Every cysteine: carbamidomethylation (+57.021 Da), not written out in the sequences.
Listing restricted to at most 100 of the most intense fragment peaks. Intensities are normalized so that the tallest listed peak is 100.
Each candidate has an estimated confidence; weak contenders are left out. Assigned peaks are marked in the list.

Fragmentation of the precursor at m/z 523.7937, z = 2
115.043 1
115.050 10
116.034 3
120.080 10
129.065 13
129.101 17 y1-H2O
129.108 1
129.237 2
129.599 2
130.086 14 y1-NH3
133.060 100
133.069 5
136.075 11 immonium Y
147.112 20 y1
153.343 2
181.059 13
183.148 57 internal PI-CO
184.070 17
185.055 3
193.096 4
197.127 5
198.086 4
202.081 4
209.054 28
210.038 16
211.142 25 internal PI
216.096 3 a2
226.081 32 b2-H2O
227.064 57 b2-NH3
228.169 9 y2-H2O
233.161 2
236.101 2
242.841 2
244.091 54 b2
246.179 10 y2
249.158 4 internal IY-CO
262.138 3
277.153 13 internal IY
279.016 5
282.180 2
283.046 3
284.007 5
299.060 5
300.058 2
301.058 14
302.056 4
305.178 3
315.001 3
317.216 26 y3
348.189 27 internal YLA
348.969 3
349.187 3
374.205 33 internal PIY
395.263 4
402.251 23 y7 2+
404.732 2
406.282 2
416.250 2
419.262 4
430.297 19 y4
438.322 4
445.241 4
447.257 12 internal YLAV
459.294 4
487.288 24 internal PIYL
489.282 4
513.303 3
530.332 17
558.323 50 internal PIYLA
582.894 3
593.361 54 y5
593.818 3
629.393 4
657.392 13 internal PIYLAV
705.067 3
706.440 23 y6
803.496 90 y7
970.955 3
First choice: DQPIYLAVK [0.99]
Modifications: none | Monoisotopic mass: 1045.5808 Da | Mass error: -7.6 ppm | Share of listed intensity explained: 66% | Bond coverage: 7 of 8 | Protein: Neudesin (NENF, Q9UMX5) | Position in protein: 61-69 | Protein's organism: Homo sapiens | Measured neutral mass: 1045.573 Da | Residues whose order the peaks leave open: D1-Q2

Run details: The origin of the sample is Homo sapiens. Precursor fragmentation: HCD.